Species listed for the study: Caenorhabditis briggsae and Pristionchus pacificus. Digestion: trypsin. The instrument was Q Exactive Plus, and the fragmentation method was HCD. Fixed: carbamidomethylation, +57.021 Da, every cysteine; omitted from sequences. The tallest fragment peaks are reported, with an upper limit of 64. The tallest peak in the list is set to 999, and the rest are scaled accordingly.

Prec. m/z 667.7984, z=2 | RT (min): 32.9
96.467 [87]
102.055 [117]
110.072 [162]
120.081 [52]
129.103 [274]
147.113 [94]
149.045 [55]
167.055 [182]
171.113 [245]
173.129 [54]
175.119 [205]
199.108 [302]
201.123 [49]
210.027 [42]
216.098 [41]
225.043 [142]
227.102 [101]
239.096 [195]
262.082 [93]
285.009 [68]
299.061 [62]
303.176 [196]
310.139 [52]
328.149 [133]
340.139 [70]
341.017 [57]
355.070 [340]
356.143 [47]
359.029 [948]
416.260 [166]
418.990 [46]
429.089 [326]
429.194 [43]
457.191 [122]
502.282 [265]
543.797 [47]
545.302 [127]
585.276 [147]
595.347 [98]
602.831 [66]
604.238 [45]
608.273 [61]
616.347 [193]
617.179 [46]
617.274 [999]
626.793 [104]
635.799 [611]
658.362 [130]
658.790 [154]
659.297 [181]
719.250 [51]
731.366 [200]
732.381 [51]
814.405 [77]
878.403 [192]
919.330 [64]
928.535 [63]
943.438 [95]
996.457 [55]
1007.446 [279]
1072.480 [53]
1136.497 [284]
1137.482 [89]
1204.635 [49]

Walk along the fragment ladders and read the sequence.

The neutral mass calculated from the precursor m/z 667.7984 and charge 2+ is 1333.582 Da.

Series: y; read from: C-terminus; start: water plus a proton (19.018):
y1 175.119: +156.101 = R
y2 303.176: +128.057 = Q
y3 416.260: +113.084 = L/I
y4 545.302: +129.042 = E
y5 616.347: +71.045 = A
y6 731.366: +115.019 = D
y7 878.403: +147.037 = M(+15.99)
y8 1007.446: +129.043 = E
y9 1136.497: +129.051 = E
Delta mass, final y ion to intact peptide (MH+): 198.09 = a gap, perhaps P + T

b-ion ladder, read starting at the N-terminus, from a single proton (1.007):
b2 199.108: +198.101 = a gap, perhaps P + T
b3 328.149: +129.041 = E
b4 457.191: +129.042 = E
b6 719.250: +262.059 = a gap, perhaps D + M(+15.99)
b8 919.330: +200.080 = a gap, perhaps A + E
The last b ion falls 397.25 short of MH+ minus water, which corresponds to an unassigned stretch

Reading, N- to C-terminus: <198.101>EEM[+15.9949]DAELQR (unresolved stretches are given as masses). I and L are not distinguished.

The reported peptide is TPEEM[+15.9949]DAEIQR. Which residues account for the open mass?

198.101 Da is TP, whose residues add up to 198.100.
Calculated mass 1333.582 Da; observed 1333.582 Da.

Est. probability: 99%
Peak labels: immonium E at 102.055 | a2 at 171.113 | y1 at 175.119 | b2 at 199.108 | int PE at 227.102 | y2 at 303.176 | b3-H2O at 310.139 | b3 at 328.149 | int PEE at 356.143 | y3 at 416.260 | a4 at 429.194 | b4 at 457.191 | y4 at 545.302 | y10-CH4SO++ at 585.276 | y10-H2O++ at 608.273 | y5 at 616.347 | y10++ at 617.274 | prec-CH4SO++ at 635.799 | prec-H2O++ at 658.790 | prec-H2O++ iso1 at 659.297 | b6 at 719.250 | y6 at 731.366 | y7-CH4SO at 814.405 | y7 at 878.403 | b8 at 919.330 | y8 at 1007.446 | y9 at 1136.497